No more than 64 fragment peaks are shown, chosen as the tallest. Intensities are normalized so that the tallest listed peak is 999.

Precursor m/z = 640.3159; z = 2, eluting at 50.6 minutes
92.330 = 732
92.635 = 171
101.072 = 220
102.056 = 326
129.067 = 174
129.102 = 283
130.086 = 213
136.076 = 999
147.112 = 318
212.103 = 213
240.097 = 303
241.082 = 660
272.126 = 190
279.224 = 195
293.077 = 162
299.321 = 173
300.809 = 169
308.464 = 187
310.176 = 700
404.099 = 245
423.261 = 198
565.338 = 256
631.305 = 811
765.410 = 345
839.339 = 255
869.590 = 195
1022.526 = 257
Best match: QEEQAEAALYK
Match confidence: very high
Mods: none
Molecular formula: C55H86N14O21
Precursor error: +6.3 ppm
Intensity explained: 71%
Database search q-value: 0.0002
Taxon: Mus musculus
Annotation:
| m/z | ion |
|---|---|
| 136.076 | Imm-Y |
| 631.305 | prec-H2O++ |
| 310.176 | y2 |
| 241.082 | b2-NH3 |
| 765.410 | y7 |
| 102.056 | Imm-E |
| 147.112 | y1 |
| 240.097 | b2-H2O |
| 129.102 | y1-H2O |
| 1022.526 | y9 |
| 565.338 | y5 |
| 839.339 | b8-H2O |
| 101.072 | a1 |
| 130.086 | y1-NH3 |
| 423.261 | y3 |
| 272.126 | internal AEA |

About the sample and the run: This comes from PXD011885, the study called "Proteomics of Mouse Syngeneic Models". Species of origin: Mus musculus. The sample: strain: F9; tumor type: teratocarcinoma; extract: membrane-enriched fraction. Peptides were produced with trypsin as the protease. Spectra from Q Exactive, fragmentation method HCD.